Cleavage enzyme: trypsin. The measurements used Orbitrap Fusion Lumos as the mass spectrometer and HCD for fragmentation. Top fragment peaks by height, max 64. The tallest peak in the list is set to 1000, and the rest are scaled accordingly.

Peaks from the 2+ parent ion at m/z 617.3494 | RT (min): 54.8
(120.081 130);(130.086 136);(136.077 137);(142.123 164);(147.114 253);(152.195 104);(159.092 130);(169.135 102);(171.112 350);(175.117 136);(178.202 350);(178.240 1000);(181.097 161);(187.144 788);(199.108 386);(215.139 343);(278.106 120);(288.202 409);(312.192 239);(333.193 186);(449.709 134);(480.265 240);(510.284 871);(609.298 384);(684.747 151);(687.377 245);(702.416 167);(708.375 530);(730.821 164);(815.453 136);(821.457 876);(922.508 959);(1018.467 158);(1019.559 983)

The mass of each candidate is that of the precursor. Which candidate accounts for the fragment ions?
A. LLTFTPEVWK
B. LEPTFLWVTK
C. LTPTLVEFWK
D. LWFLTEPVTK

It's C: LTPTLVEFWK. Matched fragment ions of the b and y series: 2 for A, 1 for B, 11 for C and 1 for D.

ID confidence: very strong
Peak assignments: 147.114 y1 | 333.193 y2 | 480.265 y3 | 609.298 y4 | 708.375 y5 | 821.457 y6 | 922.508 y7 | 1019.559 y8 | 510.284 y8^2+ | 215.139 b2 | 312.192 b3 | 130.086 y1-NH3 | 187.144 a2 | 171.112 int(TP-CO) | 181.097 int(TP-H2O) | 199.108 int(TP) | 687.377 int(PTLVEF) | 120.081 immonium F | 159.092 immonium W